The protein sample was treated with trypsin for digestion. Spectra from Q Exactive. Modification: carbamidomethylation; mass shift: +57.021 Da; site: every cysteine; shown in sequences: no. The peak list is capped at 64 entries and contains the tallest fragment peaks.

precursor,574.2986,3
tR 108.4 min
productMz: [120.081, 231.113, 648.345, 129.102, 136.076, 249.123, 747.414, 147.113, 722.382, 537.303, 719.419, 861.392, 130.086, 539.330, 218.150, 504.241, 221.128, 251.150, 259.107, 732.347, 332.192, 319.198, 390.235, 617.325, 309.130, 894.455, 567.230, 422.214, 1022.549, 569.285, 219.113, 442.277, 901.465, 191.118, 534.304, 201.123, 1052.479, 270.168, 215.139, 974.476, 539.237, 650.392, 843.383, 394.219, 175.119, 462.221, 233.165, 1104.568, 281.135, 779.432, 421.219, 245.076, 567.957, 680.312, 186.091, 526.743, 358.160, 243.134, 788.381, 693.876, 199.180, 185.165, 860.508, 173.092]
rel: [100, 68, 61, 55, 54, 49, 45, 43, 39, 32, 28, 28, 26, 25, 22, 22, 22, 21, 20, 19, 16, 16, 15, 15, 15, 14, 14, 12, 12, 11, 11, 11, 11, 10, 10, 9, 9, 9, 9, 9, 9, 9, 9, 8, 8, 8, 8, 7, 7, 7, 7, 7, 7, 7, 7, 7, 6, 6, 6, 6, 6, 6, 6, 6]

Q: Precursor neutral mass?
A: (m/z − 1.00728) × 3 = 1719.874 Da.

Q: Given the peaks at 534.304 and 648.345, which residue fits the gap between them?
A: Gap of 114.041 observed, consistent with residue mass 114.043 for asparagine (N).

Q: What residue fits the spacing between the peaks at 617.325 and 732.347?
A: The match is aspartate (D): gap 115.022, residue mass 115.027.

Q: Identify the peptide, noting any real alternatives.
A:
1) RYTLNVLEDLGDGQK: 99%

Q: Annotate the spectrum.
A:
ion	m/z
b5	648.35
y1-H2O	129.10
imm Y	136.08
b6	747.41
y1	147.11
a6	719.42
y8	861.39
y1-NH3	130.09
y5	504.24
y7	732.35
y3	332.19
y6	617.33
b4	534.30
y9	974.48
y8-H2O	843.38
b9	1104.57
b3	421.22
int LED	358.16

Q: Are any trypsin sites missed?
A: It contains 1, located after R1.

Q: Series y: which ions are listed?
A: y1, y3, y5, y6, y7, y8 and y9.